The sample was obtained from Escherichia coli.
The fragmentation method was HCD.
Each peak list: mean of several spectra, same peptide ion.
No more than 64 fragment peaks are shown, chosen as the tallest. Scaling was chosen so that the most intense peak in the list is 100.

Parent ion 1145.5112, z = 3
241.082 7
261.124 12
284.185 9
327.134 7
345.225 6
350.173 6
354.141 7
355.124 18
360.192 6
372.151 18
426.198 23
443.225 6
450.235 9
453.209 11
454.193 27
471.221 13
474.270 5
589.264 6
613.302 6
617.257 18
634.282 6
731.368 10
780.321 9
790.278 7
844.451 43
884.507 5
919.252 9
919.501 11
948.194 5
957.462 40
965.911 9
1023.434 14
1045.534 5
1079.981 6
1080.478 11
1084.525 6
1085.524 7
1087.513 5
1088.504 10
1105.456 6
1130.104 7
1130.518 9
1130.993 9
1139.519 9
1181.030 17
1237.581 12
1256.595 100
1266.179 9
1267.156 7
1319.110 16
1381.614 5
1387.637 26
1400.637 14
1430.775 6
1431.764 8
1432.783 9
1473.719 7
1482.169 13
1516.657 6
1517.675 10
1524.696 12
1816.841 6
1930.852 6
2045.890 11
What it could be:
- QEN[+0.9840]VYYYITTLN[+0.9840]ENYHMPAMPEGAEEGIR (0.85)
- QEN[+0.9840]VYYYITTLNEN[+0.9840]YHMPAMPEGAEEGIR (0.10)
The doubt is over which residue is modified.
Modifications: deamidation on N3 and deamidation on N12
Chemical formula: C151H220N36O52S2
Calculated monoisotopic mass: 3433.5119 Da
Matched intensity: 60%
Source protein: Pyruvate dehydrogenase E1 component (aceE, P0AFG8)
Protein positions: 683-711
Organism: Escherichia coli
Order not fixed by the main ion series: Q1-V4, E13-Y15, P18-A19, P21-E22, G23-E25, G27-R29
Annotation under the best match: 1256.60 -> y12, 957.46 -> y9, 454.19 -> b4-18, 1387.64 -> y13, 426.20 -> internal VYY, 617.26 -> b5-18, 355.12 -> b3-18, 1181.03 -> y21^2+, 1319.11 -> y23^2+, 1400.64 -> y24^2+, 1023.43 -> y18^2+, 1482.17 -> y25^2+, 1237.58 -> y22^2+, 1524.70 -> y14, 2045.89 -> y18, 1080.48 -> y19^2+ iso1, 1088.50 -> y10, 731.37 -> y7, 780.32 -> b6-18, 1130.52 -> y20^2+, 1139.52 -> p-18^3+, 327.13 -> internal YY, 241.08 -> b2-17, 345.23 -> y3, 1079.98 -> y19^2+, 589.26 -> internal VYYY, 1930.85 -> y17, 474.27 -> y4